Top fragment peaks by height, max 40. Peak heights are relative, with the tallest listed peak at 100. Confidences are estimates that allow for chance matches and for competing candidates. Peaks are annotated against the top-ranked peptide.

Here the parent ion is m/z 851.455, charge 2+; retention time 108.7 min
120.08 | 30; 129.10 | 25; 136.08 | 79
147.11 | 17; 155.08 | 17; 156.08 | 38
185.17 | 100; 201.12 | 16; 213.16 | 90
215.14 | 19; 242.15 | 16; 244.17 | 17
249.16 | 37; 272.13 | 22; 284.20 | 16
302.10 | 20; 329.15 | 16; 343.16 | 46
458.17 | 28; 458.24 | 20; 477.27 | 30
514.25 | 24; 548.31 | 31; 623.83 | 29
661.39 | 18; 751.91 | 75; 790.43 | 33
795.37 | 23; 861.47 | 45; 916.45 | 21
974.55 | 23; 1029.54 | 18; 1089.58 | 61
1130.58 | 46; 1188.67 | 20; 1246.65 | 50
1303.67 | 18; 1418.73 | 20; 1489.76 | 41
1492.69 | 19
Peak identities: 147.11 = y1+, 477.27 = y4+, 548.31 = y5+, 661.39 = y6+, 790.43 = y7+, 861.47 = y8+, 974.55 = y9+, 1089.58 = y10+, 1188.67 = y11+, 1303.67 = y12+, 1489.76 = y14+, 213.16 = b2+, 284.20 = b3+, 514.25 = b5+, 129.10 = y1-H2O+, 185.17 = a2+, 302.10 = int ADD
Proposed sequence: VLADDVDLAELATQTK (confident)
Modifications: none; Elemental formula: C73H124N18O28; Calculated monoisotopic mass: 1700.8832 Da; Bonds covered: 12 of 15; Precursor neutral mass: 1700.895 Da; Residues whose order the peaks leave open: V1-L2, T13-T15

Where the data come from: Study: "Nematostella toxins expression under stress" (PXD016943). In terms of species, the sample is from Nematostella vectensis. Three female polyps per tube frozen in liquid nitrogen, lysed in 8 M urea/400 mM ammonium bicarbonate, centrifuged, BCA assay; 10 µg protein analysed by LC-MS/MS on Q Exactive Plus, label-free quantification, technical triplicates. Sample conditions: material: whole polyps (3 females pooled); strain: North Carolina population; treatment: control (20 °C, normal conditions). Cleavage enzyme: trypsin. Ion dissociation was performed by HCD.